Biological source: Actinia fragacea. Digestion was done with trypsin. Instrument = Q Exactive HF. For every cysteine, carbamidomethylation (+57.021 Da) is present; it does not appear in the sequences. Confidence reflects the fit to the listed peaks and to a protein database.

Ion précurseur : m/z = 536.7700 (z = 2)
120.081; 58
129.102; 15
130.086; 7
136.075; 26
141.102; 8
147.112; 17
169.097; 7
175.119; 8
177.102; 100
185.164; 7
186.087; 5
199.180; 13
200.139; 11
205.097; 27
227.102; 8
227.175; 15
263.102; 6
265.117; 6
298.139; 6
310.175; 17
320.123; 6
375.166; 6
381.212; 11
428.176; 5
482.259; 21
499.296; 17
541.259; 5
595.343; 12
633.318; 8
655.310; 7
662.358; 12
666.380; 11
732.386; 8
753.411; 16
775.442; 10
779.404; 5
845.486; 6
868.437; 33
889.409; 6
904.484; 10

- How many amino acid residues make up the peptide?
  Residues: 10.

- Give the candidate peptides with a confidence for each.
  GFDSAITAYK (99%)

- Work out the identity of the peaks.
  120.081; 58 F immonium
129.102; 15 y1-18
130.086; 7 y1-17
136.075; 26 Y immonium
141.102; 8 n/a
147.112; 17 y1
169.097; 7 n/a
175.119; 8 n/a
177.102; 100 a2
185.164; 7 n/a
186.087; 5 n/a
199.180; 13 n/a
200.139; 11 n/a
205.097; 27 b2
227.102; 8 n/a
227.175; 15 n/a
263.102; 6 internal-FD
265.117; 6 n/a
298.139; 6 n/a
310.175; 17 y2
320.123; 6 b3
375.166; 6 n/a
381.212; 11 y3
428.176; 5 n/a
482.259; 21 y4
499.296; 17 n/a
541.259; 5 n/a
595.343; 12 y5
633.318; 8 n/a
655.310; 7 n/a
662.358; 12 n/a
666.380; 11 y6
732.386; 8 n/a
753.411; 16 y7
775.442; 10 n/a
779.404; 5 n/a
845.486; 6 n/a
868.437; 33 y8
889.409; 6 n/a
904.484; 10 n/a